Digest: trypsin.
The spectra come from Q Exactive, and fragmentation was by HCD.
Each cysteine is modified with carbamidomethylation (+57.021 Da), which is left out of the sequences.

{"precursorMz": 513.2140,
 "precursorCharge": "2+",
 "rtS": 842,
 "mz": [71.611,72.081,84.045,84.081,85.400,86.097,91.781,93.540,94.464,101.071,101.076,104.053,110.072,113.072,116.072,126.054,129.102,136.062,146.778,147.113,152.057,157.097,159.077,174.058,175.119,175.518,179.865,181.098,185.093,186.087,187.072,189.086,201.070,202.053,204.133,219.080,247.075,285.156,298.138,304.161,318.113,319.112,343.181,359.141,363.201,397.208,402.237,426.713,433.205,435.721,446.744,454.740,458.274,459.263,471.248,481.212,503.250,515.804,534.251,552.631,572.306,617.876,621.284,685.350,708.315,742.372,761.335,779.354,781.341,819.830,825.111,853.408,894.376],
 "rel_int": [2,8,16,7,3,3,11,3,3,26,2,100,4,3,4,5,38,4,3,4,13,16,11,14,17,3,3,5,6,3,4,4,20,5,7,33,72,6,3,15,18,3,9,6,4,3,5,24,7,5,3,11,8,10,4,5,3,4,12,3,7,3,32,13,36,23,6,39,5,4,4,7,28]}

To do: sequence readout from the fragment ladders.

Precursor record: m/z 513.2140 | charge 2+ | neutral mass 1024.413 Da.

Reading from the C-terminal end, the y series starts at water plus a proton (19.018):
y1 175.119: +156.101 = R
y2 304.161: +129.042 = E
y3 433.205: +129.044 = E
y4 534.251: +101.046 = T
y5 621.284: +87.033 = S
y6 708.315: +87.031 = S
y7 779.354: +71.039 = A
y8 894.376: +115.022 = D
Last y ion to whole peptide (MH+): 131.04 = M

b-ion ladder, read starting at the N-terminus, from a single proton (1.007):
b2 247.075: +246.068 = a gap consistent with D + M
b3 318.113: +71.038 = A

We match the spectrum to MDASSTEER, calculated mass 1024.413 Da.

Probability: 99%
Fragment annotation:
- 175.119: y1
- 304.161: y2
- 433.205: y3
- 534.251: y4
- 621.284: y5
- 708.315: y6
- 779.354: y7
- 894.376: y8
- 247.075: b2
- 318.113: b3
- 761.335: y7-18
- 219.080: a2
- 159.077: internal AS
- 187.072: internal DA
- 189.086: internal ST
- 84.045: imm E-18
- 104.053: imm M